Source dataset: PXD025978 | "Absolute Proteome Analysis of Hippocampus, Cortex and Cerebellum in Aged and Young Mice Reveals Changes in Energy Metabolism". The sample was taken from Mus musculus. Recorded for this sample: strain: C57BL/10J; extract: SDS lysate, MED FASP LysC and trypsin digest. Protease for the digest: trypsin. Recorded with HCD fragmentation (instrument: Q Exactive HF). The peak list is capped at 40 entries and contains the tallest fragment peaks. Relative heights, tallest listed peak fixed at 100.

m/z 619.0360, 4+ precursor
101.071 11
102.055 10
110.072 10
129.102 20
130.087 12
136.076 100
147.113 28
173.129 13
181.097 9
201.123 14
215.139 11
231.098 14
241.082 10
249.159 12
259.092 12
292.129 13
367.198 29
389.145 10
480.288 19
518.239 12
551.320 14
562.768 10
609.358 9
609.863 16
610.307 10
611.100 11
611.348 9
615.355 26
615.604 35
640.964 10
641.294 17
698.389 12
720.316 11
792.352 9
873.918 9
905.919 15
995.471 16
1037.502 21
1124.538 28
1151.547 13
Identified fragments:
147.11: y(1)+
518.24: y(4)+
720.32: y(6)+
792.35: y(13)++
905.92: y(15)++
259.09: b(2)+
129.10: y(1)-H2O+
130.09: y(1)-NH3+
873.92: y(15)-CH4SO++
241.08: b(2)-H2O+
102.06: a(1)+
231.10: a(2)+
101.07: immonium Q
110.07: immonium H
136.08: immonium Y
Peptide: EELYQNLTREQADYCVSHM(ox)K (prob. 65%); or EELYQNLTREQADYCVSH(ox)MK (prob. 25%)
Protein match: Spectrin alpha chain, non-erythrocytic 1 (Sptan1, P16546); Position in protein: 2427-2446